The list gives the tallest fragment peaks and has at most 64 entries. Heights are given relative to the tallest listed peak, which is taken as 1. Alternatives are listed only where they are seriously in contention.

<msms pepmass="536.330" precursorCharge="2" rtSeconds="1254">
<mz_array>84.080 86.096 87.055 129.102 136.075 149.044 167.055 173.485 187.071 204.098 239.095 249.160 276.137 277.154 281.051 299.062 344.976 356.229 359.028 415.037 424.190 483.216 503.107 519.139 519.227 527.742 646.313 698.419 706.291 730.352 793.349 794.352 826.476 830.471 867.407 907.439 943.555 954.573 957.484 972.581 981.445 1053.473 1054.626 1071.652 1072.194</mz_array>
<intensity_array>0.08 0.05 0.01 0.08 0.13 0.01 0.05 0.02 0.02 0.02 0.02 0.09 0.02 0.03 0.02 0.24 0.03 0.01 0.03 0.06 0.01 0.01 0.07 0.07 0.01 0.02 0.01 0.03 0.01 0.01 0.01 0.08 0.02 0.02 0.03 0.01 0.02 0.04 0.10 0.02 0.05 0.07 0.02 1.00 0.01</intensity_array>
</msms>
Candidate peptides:
1) KLNKVDQKV (90%)
Molecular formula: C47H86N14O14; Cleavages seen: 6 of 8; Species: Homo sapiens; Order not fixed by the main ion series: K4-D6
Ion assignments:
m/z 84.080: imm. K-17
m/z 86.096: imm. L/I
m/z 87.055: imm. N
m/z 356.229: b3
m/z 698.419: b6
m/z 826.476: b7
m/z 830.471: y7
m/z 943.555: y8
m/z 954.573: b8
m/z 1071.652: parent

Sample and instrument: Organism of origin: Homo sapiens. Sample details: run type: fraction series; strain: SK-N-MC expressing HLA-A*02:01; material: cells; health: Ewing sarcoma; treatment: untreated; extract: HLA class I peptides (bb7.2 immunoprecipitation); fraction: 10. Note that the peptides were measured with no protease digestion. The instrument was Orbitrap Fusion.